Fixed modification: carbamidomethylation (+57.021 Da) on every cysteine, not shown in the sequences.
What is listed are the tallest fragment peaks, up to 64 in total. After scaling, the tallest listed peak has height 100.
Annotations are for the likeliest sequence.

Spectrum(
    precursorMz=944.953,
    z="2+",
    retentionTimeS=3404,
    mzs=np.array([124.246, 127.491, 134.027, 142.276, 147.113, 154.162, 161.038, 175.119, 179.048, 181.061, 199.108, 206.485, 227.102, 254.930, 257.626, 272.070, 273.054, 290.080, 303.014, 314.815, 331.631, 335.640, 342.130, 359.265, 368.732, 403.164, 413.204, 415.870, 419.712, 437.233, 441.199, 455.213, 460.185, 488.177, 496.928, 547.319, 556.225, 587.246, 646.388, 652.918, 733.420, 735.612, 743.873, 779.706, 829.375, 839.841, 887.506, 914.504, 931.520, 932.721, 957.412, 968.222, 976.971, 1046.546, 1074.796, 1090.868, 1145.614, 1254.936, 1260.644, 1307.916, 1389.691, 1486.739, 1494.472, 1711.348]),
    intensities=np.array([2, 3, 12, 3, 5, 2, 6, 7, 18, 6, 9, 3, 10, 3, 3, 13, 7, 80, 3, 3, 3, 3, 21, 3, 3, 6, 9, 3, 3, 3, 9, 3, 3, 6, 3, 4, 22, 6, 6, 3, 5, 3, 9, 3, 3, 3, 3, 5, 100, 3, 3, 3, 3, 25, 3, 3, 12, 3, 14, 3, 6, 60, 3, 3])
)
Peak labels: y9 = 931.520, b2 = 290.080, y14 = 1486.739, y10 = 1046.546, int(PEDVD) = 556.225, int(PED) = 342.130, y12 = 1260.644, b2-H2O = 272.070, y11 = 1145.614, int(PE) = 227.102, y14++ = 743.873, int(PEDV) = 441.199, int(VDPT) = 413.204, int(PT) = 199.108, b2-NH3 = 273.054, y1 = 175.119, y13 = 1389.691, y6 = 646.388, b3 = 403.164, y7 = 733.420, y5 = 547.319, int(LPED) = 455.213
Possible peptides:
1. CQ(+0.98)LPEDVDPTSVTSALR, 99%
Modified residues: deamidation on Q2
Backbone bonds with an ion: 11 of 16
Protein: Heat shock protein beta-7 (HSPB7, Q9UBY9)
Taxon: Homo sapiens

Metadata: Sample source (organism): Homo sapiens. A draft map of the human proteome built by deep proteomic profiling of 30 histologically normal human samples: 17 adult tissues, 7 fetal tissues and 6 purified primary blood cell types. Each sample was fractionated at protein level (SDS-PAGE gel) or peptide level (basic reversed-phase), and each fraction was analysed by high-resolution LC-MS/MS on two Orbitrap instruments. Sample conditions: clinical group: histologically normal; time: adult; material: esophagus; extract: basic reversed-phase peptide fractionation; method: basic reversed-phase fractionation, LTQ Orbitrap Elite; fraction: 08. Cleavage enzyme: trypsin. Fragmentation used: HCD.